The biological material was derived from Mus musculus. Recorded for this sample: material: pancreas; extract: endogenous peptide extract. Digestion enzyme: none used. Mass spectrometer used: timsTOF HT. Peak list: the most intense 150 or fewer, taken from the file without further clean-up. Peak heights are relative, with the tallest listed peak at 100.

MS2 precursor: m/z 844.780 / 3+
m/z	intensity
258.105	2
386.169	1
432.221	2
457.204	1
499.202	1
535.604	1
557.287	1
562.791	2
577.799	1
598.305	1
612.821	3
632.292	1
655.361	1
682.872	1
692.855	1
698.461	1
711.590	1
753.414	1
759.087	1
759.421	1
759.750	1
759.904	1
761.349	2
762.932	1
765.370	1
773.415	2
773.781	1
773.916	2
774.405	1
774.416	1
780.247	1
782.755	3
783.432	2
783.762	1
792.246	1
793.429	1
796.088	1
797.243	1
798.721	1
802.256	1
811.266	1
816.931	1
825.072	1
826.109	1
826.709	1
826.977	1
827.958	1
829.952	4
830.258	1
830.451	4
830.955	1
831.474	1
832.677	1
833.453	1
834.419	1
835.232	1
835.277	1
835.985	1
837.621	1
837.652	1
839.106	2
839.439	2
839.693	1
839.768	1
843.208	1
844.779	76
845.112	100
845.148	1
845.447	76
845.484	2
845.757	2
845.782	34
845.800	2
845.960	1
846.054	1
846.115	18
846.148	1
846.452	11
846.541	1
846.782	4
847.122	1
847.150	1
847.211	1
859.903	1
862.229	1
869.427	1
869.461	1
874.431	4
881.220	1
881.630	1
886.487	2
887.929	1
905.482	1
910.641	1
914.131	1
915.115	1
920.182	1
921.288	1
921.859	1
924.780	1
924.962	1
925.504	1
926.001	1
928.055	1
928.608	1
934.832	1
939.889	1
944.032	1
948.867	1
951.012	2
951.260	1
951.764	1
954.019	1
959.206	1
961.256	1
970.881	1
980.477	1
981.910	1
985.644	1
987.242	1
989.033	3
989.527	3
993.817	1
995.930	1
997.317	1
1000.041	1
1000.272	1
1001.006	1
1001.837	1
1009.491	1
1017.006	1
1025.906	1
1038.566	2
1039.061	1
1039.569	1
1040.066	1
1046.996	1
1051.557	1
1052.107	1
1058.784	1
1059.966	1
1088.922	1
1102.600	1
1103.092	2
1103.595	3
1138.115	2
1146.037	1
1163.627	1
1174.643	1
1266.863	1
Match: GEAAGAVQELARALAHLLEAERQE [99%]
Mods: none
Formula: C107H178N34O37
Monoisotopic mass: 2531.3092 Da
Share of listed intensity explained: 71%
Backbone bonds with an ion: 14 of 23
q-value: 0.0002
Species: Mus musculus
Labelled peaks: precursor+++ 13C (845.112), precursor+++ (844.779), precursor+++ 13C2 (845.447), precursor+++ 13C3 (845.782), b17++ 13C (830.451), y7+ (874.431), b17++ (829.952), b13++ (612.821), y17++ 13C (989.527), y22+++ (782.755), y17++ (989.033), y9++ (562.791), y6+ (761.349), b19++ (951.012), y18++ (1038.566), b16++ 13C (773.916), y21++ (1138.115), b16++ (773.415), precursor-NH3+++ (839.106), precursor-NH3+++ 13C (839.439), y3+ (432.221), b18++ (886.487), b3+ (258.105), b6+ (457.204), y18++ 13C (1039.061), y20++ (1102.600), b17++ 13C2 (830.955), precursor-NH3+++ 13C2 (839.768), y18++ 13C3 (1040.066), y10++ (598.305), b16++ 13C2 (774.416), y5+ (632.292), y18++ 13C2 (1039.569), b5+ (386.169), b11-NH3+ (980.477), y13-NH3++ (759.904)